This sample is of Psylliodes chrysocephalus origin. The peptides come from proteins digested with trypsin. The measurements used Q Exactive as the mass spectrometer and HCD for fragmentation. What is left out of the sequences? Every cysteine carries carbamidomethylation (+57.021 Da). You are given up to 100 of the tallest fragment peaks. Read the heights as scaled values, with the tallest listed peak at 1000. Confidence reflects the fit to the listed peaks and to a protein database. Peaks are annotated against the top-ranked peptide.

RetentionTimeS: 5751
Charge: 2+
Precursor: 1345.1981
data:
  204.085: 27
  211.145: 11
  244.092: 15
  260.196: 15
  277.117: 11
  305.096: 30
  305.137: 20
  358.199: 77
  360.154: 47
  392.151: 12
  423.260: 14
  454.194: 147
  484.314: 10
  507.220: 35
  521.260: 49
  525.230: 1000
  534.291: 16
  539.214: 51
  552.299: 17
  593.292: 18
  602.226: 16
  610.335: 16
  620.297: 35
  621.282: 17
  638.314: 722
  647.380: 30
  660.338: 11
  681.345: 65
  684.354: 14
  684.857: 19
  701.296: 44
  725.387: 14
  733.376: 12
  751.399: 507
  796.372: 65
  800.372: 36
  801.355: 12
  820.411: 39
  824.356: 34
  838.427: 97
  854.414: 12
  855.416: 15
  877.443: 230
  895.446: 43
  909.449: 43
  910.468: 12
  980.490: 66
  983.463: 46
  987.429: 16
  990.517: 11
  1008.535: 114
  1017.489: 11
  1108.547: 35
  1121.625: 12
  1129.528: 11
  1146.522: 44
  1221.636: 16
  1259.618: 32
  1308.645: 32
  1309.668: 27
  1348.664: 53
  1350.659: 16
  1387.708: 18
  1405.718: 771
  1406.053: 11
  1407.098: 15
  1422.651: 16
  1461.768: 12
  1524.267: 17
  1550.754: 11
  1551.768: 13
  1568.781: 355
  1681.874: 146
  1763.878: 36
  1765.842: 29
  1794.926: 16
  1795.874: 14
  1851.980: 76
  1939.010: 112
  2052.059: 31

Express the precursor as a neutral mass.
It is 2688.382 Da, since (m/z − 1.00728) × 2 gives that value.

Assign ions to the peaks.
ion	m/z
internal EN	244.09
y2	260.20
y3	423.26
b4	454.19
b5-H2O	507.22
b5	525.23
y4-H2O	534.29
y4	552.30
b6-H2O	620.30
b6-NH3	621.28
b6	638.31
y5	681.35
b7-H2O	733.38
b7	751.40
y6	796.37
b8-H2O	820.41
b8	838.43
b9-H2O	877.44
b9	895.45
y7	909.45
y8	980.49
b10-H2O	990.52
b10	1008.54
y9	1108.55
b11	1121.63
y10	1221.64
y11	1308.65
y12-H2O	1387.71
y12	1405.72
y13-H2O	1550.75
y13-NH3	1551.77
y13	1568.78
y14	1681.87
y15	1794.93
y16	1851.98
y17	1939.01
y18	2052.06

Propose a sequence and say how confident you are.
(-17.03)-QVENALLSGLLYPSLQALDEEYLK, probability 99%

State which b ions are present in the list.
b4, b5, b6, b7, b8, b9, b10 and b11.

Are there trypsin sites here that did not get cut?
No site was missed.

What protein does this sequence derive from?
Tyrosine--tRNA ligase (PSYICH_LOCUS5367, A0A9P0CUH9), residues 157 to 180.